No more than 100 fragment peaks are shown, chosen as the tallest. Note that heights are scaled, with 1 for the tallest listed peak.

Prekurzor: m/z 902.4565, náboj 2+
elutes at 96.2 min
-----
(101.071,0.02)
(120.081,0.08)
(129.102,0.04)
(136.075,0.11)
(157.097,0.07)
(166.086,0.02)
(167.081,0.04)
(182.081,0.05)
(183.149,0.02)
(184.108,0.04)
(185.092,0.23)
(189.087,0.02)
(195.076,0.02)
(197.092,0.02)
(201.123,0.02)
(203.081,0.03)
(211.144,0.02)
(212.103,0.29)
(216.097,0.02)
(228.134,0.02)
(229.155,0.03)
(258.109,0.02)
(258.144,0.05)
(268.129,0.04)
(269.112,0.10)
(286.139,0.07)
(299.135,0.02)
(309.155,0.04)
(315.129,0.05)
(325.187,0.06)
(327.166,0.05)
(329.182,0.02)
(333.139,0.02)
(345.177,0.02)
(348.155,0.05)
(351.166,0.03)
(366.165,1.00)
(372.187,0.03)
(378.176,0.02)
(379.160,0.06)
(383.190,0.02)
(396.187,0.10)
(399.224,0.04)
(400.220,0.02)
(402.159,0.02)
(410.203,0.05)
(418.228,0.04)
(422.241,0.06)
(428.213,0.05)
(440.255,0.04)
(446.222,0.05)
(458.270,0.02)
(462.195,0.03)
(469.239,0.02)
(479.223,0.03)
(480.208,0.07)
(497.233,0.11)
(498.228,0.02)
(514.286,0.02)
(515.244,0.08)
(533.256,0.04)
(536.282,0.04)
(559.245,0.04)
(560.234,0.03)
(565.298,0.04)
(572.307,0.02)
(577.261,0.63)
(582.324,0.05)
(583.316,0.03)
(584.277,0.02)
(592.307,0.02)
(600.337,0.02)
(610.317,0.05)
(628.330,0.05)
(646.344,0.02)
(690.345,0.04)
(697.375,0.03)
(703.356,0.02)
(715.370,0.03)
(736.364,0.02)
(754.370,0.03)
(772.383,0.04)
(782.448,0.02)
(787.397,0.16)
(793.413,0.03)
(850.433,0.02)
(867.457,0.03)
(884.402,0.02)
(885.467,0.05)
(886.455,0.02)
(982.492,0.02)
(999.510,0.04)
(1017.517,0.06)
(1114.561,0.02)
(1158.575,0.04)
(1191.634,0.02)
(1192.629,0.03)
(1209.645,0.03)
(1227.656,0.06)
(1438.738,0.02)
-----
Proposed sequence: STSGLSISGLNPLPNPSY (confident)
Modifications: none
Formula: C79H126N20O28
Cleavages seen: 12 of 17
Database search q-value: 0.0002
Neutral mass: 1802.898 Da
Order not shown by the fragments: S1-T2, S3-G4, S8-N11
Ion assignments: immonium Y 136.075, PS-CO internal 157.097, PS-H2O internal 167.081, y1+ 182.081, PL-CO internal 183.149, NP-CO internal 184.108, PS internal 185.092, b2+ 189.087, LS internal 201.123, PL internal 211.144, NP internal 212.103, LN internal 228.134, b3-H2O+ 258.109, SGL internal 258.144, y2+ 269.112, NPS internal 299.135, PNP internal 309.155, b4-H2O+ 315.129, LNP internal 325.187, b4+ 333.139, SGLS internal 345.177, y3-H2O+ 348.155, y3+ 366.165, SGLN internal 372.187, PNPS internal 396.187, a5+ 418.228, NPLP internal 422.241, b5-H2O+ 428.213, b5+ 446.222, y4-H2O+ 462.195, y4+ 480.208, b6-H2O+ 515.244, b6+ 533.256, y5-H2O+ 559.245, y5-NH3+ 560.234, y5+ 577.261, b7-H2O+ 628.330, b7+ 646.344, y6+ 690.345, b9-H2O+ 772.383, y7+ 787.397, b10-H2O+ 885.467, b11-H2O+ 999.510, b11+ 1017.517, b12+ 1114.561, y11+ 1158.575, b13-H2O+ 1209.645, b13+ 1227.656, b15+ 1438.738

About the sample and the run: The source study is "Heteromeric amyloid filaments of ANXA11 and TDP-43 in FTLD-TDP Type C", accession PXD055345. Species sampled: Homo sapiens. Conditions of this sample: material: prefrontal cortex, sarkosyl-insoluble filament extract; clinical group: FTLD-TDP type C; extract: sarkosyl-insoluble, chymotrypsin digest; fraction: 1. The peptides come from proteins digested with chymotrypsin. MS/MS on Q Exactive Plus, fragmentation by HCD.